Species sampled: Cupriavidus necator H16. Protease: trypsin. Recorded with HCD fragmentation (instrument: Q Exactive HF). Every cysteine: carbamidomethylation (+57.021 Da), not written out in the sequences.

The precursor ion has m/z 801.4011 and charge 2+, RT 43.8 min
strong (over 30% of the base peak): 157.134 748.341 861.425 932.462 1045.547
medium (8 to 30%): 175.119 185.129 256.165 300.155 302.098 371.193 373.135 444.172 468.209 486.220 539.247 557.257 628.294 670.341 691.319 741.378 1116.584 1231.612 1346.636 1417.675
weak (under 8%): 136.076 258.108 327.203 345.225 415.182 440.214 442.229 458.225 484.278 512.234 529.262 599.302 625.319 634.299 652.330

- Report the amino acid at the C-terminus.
  Residue: arginine (R).

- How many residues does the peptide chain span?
  It has 16 residues.

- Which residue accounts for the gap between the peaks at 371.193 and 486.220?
  Gap 115.027: aspartate (D), residue mass 115.027.

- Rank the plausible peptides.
  AIADDALALGGCEAVR [very high, 99%]

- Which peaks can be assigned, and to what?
  y1 175.119, y3 345.225, y5 634.299, y6 691.319, y7 748.341, y8 861.425, y9 932.462, y10 1045.547, y11 1116.584, y12 1231.612, y13 1346.636, y14 1417.675, b2 185.129, b3 256.165, b4 371.193, b5 486.220, b6 557.257, b7 670.341, b8 741.378, y9-17^2 458.225, b5-18 468.209, b6-18 539.247, b7-18 652.330, a2 157.134, a6 529.262, internal-IAD 300.155, internal-ADD 302.098, internal-ADDA 373.135, internal-IADD 415.182

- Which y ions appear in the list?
  y1, y3, y5, y6, y7, y8, y9, y10, y11, y12, y13 and y14.

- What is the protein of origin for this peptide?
  Acetyl-coenzyme A synthetase (acsA, P31638), residues 206 to 221; number of other genes with the same peptide: 1.